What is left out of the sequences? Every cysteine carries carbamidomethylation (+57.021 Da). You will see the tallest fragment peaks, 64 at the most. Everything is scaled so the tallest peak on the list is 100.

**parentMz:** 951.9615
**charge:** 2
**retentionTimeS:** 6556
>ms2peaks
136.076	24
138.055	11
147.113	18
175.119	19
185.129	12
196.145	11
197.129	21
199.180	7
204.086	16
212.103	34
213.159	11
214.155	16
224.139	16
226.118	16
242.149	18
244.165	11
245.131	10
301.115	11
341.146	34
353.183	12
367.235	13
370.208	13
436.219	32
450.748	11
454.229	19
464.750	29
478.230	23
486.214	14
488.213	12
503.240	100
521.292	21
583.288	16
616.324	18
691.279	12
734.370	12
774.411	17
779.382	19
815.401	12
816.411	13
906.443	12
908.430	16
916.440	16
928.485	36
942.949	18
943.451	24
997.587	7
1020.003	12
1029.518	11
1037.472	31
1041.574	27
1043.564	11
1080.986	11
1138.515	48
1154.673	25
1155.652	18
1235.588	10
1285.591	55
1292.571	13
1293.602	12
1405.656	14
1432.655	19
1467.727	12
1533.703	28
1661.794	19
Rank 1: QLQTFFTEEYLPACR
Conf.: 99%
Lower-ranked matches: n/a
PTMs: only the fixed ones | Monoisotopic mass: 1901.8982 Da | Precursor mass error: +5.4 ppm | Share of listed intensity explained: 43% | Bond coverage: 11 of 14 | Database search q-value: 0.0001 | Protein match: DUF885 domain-containing protein (NEMVEDRAFT_v1g203154, A7RWF4) | Measured neutral mass: 1901.908 Da | Order taken from the database: Q1-L2, P12-C14
Annotated peaks: y4 at 503.240, y10 at 1285.591, y9 at 1138.515, y8 at 1037.472, y12 at 1533.703, Y immonium at 136.076, precursor-17^2 at 943.451, b4-17 at 454.229, y6 at 779.382, y1 at 175.119, y11 at 1432.655, precursor-18^2 at 942.949, y5 at 616.324, b2 at 242.149, y7 at 908.430, a2 at 214.155, b2-18 at 224.139, y4-17 at 486.214, b3 at 370.208, b3-17 at 353.183

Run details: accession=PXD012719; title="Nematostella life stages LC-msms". Material from Nematostella vectensis was analysed. Protease for the digest: trypsin. MS instrument: Q Exactive | fragmentation: HCD.